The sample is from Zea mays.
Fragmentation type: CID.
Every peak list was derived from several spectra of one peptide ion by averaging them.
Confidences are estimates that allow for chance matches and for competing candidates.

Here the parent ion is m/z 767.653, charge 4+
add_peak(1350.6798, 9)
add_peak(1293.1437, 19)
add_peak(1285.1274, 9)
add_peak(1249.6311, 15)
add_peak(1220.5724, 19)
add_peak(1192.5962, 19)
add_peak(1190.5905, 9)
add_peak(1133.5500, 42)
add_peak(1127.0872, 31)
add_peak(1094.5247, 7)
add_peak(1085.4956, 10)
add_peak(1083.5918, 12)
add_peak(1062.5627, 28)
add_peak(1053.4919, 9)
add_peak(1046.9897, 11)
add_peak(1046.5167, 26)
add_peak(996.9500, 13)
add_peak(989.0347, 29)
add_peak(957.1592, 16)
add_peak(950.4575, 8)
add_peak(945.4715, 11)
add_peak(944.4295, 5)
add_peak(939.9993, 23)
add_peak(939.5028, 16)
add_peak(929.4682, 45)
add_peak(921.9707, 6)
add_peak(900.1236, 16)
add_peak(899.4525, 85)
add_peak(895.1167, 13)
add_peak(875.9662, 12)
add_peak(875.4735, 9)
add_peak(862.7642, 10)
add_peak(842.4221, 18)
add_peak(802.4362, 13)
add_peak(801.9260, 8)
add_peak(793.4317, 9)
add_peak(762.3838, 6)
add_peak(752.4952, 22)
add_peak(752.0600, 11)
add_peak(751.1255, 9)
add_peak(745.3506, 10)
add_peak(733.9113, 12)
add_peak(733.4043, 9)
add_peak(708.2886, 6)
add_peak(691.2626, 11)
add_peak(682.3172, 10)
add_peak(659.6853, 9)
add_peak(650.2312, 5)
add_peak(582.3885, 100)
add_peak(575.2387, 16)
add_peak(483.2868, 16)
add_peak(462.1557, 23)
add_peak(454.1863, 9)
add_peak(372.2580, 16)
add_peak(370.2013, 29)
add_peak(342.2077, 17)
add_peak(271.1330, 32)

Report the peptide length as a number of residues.
Its length is 28 residues.

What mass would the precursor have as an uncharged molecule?
Applying (m/z − 1.00728) × 4 yields 3066.583 Da.

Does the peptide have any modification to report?
No, there is none to report.

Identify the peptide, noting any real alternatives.
AQAVISNMEFVQFHPTALSDEGLPIKPK 99%

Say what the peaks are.
y(3) = 372.2580 | y(5) = 582.3885 | y(7) = 752.4952 | y(10) = 1083.5918 | y(14)^2 = 733.4043 | y(15)^2 = 801.9260 | y(16)^2 = 875.4735 | y(17)^2 = 939.5028 | y(18)^2 = 989.0347 | y(18)^3 = 659.6853 | y(19)^2 = 1062.5627 | y(20)^2 = 1127.0872 | y(21)^2 = 1192.5962 | y(22)^2 = 1249.6311 | y(23)^2 = 1293.1437 | y(24)^3 = 900.1236 | b(3) = 271.1330 | b(4) = 370.2013 | b(5) = 483.2868 | b(9) = 944.4295 | b(11) = 1190.5905 | y(15)-NH3^2 = 793.4317 | b(20)-NH3^2 = 1085.4956 | a(4) = 342.2077 | internal SNME = 462.1557 | y(14)^2 13C = 733.9113 | y(15)^2 13C = 802.4362 | y(16)^2 13C = 875.9662 | y(17)^2 13C = 939.9993